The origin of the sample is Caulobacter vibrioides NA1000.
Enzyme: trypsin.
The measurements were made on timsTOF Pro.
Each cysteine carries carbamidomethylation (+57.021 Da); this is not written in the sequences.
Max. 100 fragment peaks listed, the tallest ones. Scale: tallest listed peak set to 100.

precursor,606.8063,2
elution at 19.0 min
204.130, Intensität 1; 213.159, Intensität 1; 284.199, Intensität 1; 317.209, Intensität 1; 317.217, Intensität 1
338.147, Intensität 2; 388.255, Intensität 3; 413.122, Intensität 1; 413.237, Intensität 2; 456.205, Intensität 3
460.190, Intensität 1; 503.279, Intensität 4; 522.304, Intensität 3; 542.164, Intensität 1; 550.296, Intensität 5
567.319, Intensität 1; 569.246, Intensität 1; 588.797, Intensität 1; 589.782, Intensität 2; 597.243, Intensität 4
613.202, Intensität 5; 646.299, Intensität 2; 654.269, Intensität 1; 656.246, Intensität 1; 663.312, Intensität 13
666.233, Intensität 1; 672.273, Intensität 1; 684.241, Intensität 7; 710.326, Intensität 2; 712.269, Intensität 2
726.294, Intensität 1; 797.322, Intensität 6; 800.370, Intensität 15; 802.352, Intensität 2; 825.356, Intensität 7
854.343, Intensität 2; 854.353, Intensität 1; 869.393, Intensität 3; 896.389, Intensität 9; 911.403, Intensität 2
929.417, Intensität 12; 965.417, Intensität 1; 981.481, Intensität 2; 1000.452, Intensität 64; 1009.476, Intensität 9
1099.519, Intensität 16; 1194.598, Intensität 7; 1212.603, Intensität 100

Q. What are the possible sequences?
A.
1. LVAEHCDALGK | 0.99

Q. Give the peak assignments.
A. 1212.603 -> p, 1000.452 -> y9, 1099.519 -> y10, 800.370 -> y7, 663.312 -> y6, 929.417 -> y8, 896.389 -> b8, 1009.476 -> b9, 825.356 -> b7, 550.296 -> b5, 503.279 -> y5, 522.304 -> a5, 388.255 -> y4, 456.205 -> y8-H2O++, 413.237 -> b4, 981.481 -> a9, 911.403 -> y8-H2O, 710.326 -> b6, 338.147 -> AEH internal, 204.130 -> y2, 413.122 -> HCD internal, 542.164 -> EHCD internal, 213.159 -> b2, 284.199 -> b3, 317.217 -> y3